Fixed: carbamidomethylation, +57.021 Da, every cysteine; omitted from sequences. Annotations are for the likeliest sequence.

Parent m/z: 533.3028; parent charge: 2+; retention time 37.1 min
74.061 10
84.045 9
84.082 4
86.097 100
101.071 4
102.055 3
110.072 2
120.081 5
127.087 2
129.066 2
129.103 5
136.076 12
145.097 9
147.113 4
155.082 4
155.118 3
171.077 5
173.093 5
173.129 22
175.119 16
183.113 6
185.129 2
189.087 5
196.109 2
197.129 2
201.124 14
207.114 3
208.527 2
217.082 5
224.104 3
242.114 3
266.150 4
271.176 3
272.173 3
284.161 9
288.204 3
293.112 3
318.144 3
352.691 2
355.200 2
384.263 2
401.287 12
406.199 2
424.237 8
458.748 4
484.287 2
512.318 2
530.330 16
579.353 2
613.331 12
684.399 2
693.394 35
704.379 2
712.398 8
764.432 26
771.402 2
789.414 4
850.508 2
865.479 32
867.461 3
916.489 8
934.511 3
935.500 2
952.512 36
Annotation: 175.119 y1, 288.204 y2, 401.287 y3, 530.330 y4, 693.394 y5, 764.432 y6, 865.479 y7, 952.512 y8, 201.124 b2, 271.176 y2-NH3, 384.263 y3-NH3, 512.318 y4-H2O, 424.237 y7-H2O²⁺, 183.113 b2-H2O, 284.161 b3-H2O, 355.200 b4-H2O, 173.129 a2, 145.097 internal TA-CO, 155.082 internal TA-H2O, 171.077 internal ST-H2O, 173.093 internal TA, 189.087 internal ST, 293.112 internal YE, 406.199 internal YEL, 74.061 imm(T), 84.045 imm(E-H2O), 86.097 imm(L/I), 102.055 imm(E), 136.076 imm(Y)
Interpretation: ISTAYELLR
Assignment confidence: 99%
PTMs: none
Explained intensity: 77%
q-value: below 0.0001
Measured neutral mass: 1064.591 Da
Stretches of unproven order: none

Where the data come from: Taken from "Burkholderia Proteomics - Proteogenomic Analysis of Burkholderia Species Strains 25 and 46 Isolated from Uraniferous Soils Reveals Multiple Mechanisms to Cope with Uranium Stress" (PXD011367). The sample under study is from Burkholderia sp. H5.7(2011). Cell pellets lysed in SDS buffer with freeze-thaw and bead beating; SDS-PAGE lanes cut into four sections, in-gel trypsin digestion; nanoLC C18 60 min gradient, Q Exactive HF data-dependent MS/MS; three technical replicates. The sample: strain: SRS-46; genome: SAMN08567954; material: cells; treatment: untreated (no uranium); dose: 0 µM uranium; time: 1 day; medium: 4 M medium with 0.04% yeast extract. The proteins underwent trypsin digestion.